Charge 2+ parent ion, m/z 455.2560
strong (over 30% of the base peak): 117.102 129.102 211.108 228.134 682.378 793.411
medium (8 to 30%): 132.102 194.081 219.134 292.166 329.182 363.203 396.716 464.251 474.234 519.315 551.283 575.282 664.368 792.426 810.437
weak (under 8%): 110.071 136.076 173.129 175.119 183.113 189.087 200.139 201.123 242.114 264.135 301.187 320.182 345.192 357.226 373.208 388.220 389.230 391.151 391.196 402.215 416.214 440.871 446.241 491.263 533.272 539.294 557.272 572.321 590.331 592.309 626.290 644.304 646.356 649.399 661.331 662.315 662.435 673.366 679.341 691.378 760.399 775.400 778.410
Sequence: VQYKATSL
P(correct): 0.99
Modified residues: none
Protein match: RNA polymerase II-associated factor 1 homolog (PAF1, Q8N7H5)
Protein positions: 59-66
Order taken from the database: K4-A5
Peak annotations:
m/z 132.102: y1
m/z 136.076: immonium Y
m/z 189.087: TS internal
m/z 200.139: a2
m/z 201.123: y2-H2O
m/z 211.108: b2-NH3
m/z 219.134: y2
m/z 228.134: b2
m/z 292.166: YK internal
m/z 301.187: KAT internal
m/z 320.182: y3
m/z 363.203: a3
m/z 373.208: y4-H2O
m/z 388.220: KATS internal
m/z 391.196: b3
m/z 396.716: y7-H2O 2+
m/z 464.251: YKAT internal
m/z 491.263: QYKA internal
m/z 519.315: y5
m/z 572.321: b5-H2O
m/z 590.331: b5
m/z 664.368: y6-H2O
m/z 673.366: b6-H2O
m/z 682.378: y6
m/z 691.378: b6
m/z 760.399: b7-H2O
m/z 778.410: b7
m/z 792.426: y7-H2O
m/z 793.411: y7-NH3
m/z 810.437: y7

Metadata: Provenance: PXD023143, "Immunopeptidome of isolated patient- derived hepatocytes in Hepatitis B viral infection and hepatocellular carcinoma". This one is from Homo sapiens. The peptides were measured without protease digestion. Measured on Orbitrap Fusion Lumos (HCD).